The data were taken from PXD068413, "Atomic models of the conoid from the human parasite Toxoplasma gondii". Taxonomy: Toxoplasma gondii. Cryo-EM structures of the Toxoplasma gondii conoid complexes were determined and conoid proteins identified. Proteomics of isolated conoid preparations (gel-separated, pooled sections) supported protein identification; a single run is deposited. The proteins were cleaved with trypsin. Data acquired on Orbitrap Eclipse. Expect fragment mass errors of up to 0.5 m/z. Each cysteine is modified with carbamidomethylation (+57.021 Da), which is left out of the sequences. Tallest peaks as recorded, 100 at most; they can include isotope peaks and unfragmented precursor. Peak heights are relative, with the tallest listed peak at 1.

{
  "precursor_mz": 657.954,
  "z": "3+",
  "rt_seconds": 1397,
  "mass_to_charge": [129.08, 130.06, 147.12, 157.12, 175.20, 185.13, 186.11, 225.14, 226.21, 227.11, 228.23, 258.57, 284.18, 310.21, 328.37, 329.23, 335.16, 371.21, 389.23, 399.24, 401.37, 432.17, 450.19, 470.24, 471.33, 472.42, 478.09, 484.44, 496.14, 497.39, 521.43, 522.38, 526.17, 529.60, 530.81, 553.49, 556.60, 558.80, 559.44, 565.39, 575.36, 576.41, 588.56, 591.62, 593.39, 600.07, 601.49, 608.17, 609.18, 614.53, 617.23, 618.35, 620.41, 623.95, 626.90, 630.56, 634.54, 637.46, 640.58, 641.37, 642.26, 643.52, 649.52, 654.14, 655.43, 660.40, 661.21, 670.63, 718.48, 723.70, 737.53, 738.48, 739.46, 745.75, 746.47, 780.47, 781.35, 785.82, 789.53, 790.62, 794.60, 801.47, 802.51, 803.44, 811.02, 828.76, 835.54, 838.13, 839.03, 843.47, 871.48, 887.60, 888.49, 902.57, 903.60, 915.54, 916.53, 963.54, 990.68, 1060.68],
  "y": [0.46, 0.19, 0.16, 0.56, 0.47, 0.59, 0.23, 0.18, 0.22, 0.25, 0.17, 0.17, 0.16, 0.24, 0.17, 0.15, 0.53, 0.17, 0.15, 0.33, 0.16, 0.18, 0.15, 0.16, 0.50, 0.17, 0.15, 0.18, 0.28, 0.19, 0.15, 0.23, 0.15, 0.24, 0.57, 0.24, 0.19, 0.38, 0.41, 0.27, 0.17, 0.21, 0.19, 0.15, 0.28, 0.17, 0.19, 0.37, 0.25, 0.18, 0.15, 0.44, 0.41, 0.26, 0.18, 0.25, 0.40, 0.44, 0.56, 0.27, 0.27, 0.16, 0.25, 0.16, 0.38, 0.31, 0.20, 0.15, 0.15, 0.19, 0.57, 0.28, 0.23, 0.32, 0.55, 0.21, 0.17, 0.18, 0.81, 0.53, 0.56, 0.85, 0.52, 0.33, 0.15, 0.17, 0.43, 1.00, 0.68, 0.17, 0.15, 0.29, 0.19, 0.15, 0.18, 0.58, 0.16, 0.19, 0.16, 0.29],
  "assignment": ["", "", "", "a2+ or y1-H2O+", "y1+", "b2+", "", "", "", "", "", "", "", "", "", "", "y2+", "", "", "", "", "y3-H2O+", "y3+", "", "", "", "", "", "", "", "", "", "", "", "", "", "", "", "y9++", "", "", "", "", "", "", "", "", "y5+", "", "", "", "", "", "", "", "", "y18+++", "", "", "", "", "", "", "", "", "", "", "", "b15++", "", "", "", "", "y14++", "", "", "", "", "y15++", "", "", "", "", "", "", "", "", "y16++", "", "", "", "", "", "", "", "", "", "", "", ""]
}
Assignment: ALLPSGGSGDHDEQASDCR
P(correct): 0.99
Monoisotopic mass: 1970.8388 Da; Bond coverage: 11 of 18; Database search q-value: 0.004; Observed mass: 1970.840 Da